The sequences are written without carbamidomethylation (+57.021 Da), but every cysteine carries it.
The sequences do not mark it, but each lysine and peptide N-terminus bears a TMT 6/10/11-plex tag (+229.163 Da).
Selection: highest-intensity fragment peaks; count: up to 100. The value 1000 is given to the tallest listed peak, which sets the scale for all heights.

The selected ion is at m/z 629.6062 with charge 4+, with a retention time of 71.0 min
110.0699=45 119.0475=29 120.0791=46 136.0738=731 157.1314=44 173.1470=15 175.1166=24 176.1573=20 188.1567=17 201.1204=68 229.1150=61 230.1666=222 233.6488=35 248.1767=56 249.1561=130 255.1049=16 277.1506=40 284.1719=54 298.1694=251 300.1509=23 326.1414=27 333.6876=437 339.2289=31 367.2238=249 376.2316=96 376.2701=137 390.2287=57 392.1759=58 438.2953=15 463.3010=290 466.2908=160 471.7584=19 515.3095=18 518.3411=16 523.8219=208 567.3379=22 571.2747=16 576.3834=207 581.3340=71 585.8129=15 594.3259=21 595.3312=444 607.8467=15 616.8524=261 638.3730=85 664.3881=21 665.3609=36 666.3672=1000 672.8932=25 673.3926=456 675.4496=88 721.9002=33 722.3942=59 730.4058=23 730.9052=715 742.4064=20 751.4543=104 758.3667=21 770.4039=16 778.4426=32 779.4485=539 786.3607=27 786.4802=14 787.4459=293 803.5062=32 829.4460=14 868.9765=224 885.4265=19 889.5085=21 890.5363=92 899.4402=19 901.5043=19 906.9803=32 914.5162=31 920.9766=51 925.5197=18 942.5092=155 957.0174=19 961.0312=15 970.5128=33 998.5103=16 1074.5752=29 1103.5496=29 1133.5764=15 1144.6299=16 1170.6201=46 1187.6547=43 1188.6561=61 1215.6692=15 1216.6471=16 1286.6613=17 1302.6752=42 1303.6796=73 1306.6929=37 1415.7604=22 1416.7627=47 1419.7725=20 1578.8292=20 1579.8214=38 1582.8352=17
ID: HVEAIYIDIADRSQVLSK
Certainty: secure
Mods: only the fixed ones
Chemical formula: C107[13C]8H189N27[15N]2O33
Matched intensity: 86%
Backbone bonds with an ion: 17 of 17
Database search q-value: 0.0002
Observed mass: 2514.396 Da
Order not shown by the fragments: none
Peak annotations: 666.3672: b4, 136.0738: immonium Y, 730.9052: y11^2, 779.4485: b5, 673.3926: y10^2, 595.3312: b3, 333.6876: b4^2, 787.4459: y12^2, 463.3010: y2, 616.8524: y9^2, 298.1694: b3^2, 367.2238: b1, 868.9765: y13^2, 230.1666: cleaved tag, 523.8219: y7^2, 576.3834: y3, 466.2908: b2, 942.5092: b6, 376.2701: y1, 249.1561: IY-28 internal, 751.4543: a5, 890.5363: y6, 675.4496: y4, 638.3730: a4, 581.3340: y8^2, 201.1204: LS internal, 229.1150: VE internal, 722.3942: y11-17^2, 392.1759: YID internal, 390.2287: b5^2, 920.9766: b14^2, 1170.6201: b8, 110.0699: immonium H, 277.1506: IY internal, 233.6488: b2^2, 970.5128: b15^2, 721.9002: y11-18^2, 778.4426: y12-18^2, 803.5062: y5, 914.5162: a6, 339.2289: a1, 300.1509: VEA internal, 567.3379: a3, 664.3881: y10-18^2, 471.7584: b6^2, 515.3095: y7-17^2, 925.5197: y14^2, 1144.6299: y8-17, 1215.6692: y9-17, 585.8129: b8^2, 438.2953: a2, 607.8467: y9-18^2, 961.0312: y15^2, 786.4802: y5-17

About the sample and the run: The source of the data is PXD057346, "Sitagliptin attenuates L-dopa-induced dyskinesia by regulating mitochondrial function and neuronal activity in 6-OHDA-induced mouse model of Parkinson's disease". The sample under study is from Mus musculus. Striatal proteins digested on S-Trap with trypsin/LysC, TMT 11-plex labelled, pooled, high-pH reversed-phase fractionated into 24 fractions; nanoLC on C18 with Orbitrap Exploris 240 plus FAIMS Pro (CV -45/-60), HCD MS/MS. Experimental condition: run type: fraction series; material: striatum; mixed conditions: vehicle + L-dopa and sitagliptin + L-dopa; fraction: fraction 07. Proteins were proteolysed with trypsin. How were the spectra acquired? On Orbitrap Exploris 240, using HCD.